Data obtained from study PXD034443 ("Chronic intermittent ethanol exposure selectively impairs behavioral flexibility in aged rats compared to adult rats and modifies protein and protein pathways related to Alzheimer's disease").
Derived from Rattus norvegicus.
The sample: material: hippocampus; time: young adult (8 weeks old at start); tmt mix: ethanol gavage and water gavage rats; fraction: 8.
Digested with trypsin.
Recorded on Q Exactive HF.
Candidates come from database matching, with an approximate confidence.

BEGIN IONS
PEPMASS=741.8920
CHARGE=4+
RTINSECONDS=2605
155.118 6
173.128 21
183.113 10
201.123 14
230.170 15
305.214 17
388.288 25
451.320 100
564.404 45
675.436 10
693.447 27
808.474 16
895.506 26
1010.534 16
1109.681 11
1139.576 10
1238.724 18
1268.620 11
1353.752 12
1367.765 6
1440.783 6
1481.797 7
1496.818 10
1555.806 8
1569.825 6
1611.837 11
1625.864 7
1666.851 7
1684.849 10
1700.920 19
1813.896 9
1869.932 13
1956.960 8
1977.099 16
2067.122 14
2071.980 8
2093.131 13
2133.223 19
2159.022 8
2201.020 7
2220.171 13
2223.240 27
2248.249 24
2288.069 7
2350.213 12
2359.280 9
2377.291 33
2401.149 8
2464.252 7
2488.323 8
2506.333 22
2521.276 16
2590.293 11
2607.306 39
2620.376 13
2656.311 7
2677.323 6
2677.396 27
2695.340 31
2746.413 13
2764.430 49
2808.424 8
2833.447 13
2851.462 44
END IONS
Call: LSSGNEEDK(+304.21)K(+304.21)EEDSDEIK(+304.21) (0.99)
Mods: a TMTpro tag on K9, a TMTpro tag on K10 and a TMTpro tag on K18
Theoretical neutral mass: 2963.5393 Da
Precursor error: -0.1 ppm
Cleavages seen: 17 of 17
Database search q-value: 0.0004
Taxon: Rattus norvegicus
What each peak is: y1 451.320, y2 564.404, y3 693.447, y4 808.474, y5 895.506, y6 1010.534, y7 1139.576, y8 1268.620, y9 1700.920, y10 2133.223, y11 2248.249, y12 2377.291, y13 2506.333, y14 2620.376, y15 2677.396, y16 2764.430, y17 2851.462, b2 201.123, b16 2401.149, y3-H2O 675.436, y12-H2O 2359.280, y13-H2O 2488.323, y16-H2O 2746.413, y17-H2O 2833.447, b2-H2O 183.113, a2 173.128, EDK(+304.21)K(+304.21) internal 1109.681, cleaved tag 305.214